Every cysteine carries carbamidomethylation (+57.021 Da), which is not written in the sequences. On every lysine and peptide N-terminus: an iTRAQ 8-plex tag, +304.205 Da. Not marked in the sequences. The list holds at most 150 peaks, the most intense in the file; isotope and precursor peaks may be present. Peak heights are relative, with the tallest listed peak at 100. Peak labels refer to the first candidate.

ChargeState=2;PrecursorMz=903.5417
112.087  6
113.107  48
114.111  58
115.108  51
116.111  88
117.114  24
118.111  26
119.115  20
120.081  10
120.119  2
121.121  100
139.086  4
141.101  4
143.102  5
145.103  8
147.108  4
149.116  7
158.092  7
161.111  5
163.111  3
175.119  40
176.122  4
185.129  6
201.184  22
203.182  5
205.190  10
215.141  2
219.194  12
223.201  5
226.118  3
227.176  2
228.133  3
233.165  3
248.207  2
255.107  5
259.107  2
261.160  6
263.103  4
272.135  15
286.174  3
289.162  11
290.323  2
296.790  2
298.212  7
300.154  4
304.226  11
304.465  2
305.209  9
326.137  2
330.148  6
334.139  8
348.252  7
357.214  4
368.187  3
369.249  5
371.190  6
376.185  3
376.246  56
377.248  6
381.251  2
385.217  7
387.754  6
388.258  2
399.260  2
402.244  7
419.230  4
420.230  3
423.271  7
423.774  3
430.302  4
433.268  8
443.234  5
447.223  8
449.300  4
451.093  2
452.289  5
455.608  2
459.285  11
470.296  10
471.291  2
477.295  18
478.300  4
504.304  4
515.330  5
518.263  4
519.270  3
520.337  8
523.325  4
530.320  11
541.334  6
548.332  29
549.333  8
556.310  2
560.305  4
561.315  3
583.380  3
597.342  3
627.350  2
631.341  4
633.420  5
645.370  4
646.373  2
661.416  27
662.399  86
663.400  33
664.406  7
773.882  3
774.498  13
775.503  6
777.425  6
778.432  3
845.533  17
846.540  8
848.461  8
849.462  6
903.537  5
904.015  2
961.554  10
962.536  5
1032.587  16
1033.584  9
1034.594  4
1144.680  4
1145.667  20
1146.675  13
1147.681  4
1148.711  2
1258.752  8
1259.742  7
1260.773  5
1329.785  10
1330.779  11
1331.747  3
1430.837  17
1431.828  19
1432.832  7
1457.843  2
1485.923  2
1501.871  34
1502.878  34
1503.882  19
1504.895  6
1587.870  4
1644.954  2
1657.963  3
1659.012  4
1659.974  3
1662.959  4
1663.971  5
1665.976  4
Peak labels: 175.119 y_1 +R | 289.162 y_2 +N | 402.244 y_3 +I | 515.330 y_4 +I | 662.399 y_5 +F | 777.425 y_6 +D | 848.461 y_7 +A | 961.554 y_8 +L | 1032.587 y_9 +A | 1145.667 y_10 +L | 1258.752 y_11 +L | 1329.785 y_12 +A | 1430.837 y_13 +T | 376.246 b_1 +A | 477.295 b_2 +T | 548.332 b_3 +A | 661.416 b_4 +L | 774.498 b_5 +L | 845.533 b_6 +A | 1144.680 b_9 +LAD | 158.092 y_1-NH3 | 272.135 y_2-NH3 | 385.217 y_3-NH3 | 645.370 y_5-NH3 | 459.285 b_2-H2O | 530.320 b_3-H2O | 348.252 a_1 | 449.300 a_2 | 520.337 a_3 | 633.420 a_4 | 903.537 p++ | 185.129 int AL | 227.176 int LL | 228.133 int IN | 233.165 int FI-CO | 261.160 int FI | 263.103 int DF | 286.174 int TAL | 298.212 int ALL | 300.154 int LAD | 334.139 int ADF | 369.249 int ALLA | 371.190 int ALAD | 376.185 int DFI | 399.260 int TALL | 447.223 int LADF | 112.087 imm(R-NH3) | 113.107 reporter | 114.111 reporter | 115.108 reporter | 116.111 reporter | 117.114 reporter | 118.111 reporter | 119.115 reporter | 120.119 reporter | 121.121 reporter | 176.122 y_1 iso1 | 377.248 b_1 iso1 | 478.300 b_2 iso1 | 549.333 b_3 iso1 | 646.373 y_5-NH3 iso1 | 663.400 y_5 iso1 | 664.406 y_5 iso2 | 775.503 b_5 iso1 | 778.432 y_6 iso1 | 846.540 b_6 iso1 | 849.462 y_7 iso1 | 1033.584 y_9 iso1 | 1034.594 y_9 iso2 | 1146.675 y_10 iso1 | 1147.681 y_10 iso2 | 1330.779 y_12 iso1 | 1431.828 y_13 iso1 | 1432.832 y_13 iso2
Top candidate: ATALLALADFIINR
Confidence in the match: 99%
Mods: only the fixed ones
Theoretical neutral mass: 1805.0718 Da
Share of listed intensity explained: 73%
Bond coverage: 13 of 13
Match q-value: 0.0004
Protein: Uncharacterized protein (PTTT1_LOCUS47475, A0A8J9SHV6)
Protein positions: 178-191
Measured neutral mass: 1805.069 Da

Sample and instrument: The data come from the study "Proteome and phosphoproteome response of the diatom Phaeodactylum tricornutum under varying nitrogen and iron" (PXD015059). Sample origin: Phaeodactylum tricornutum. Experimental condition: material: cells. enzyme=trypsin. Analysis was carried out on LTQ Orbitrap Velos.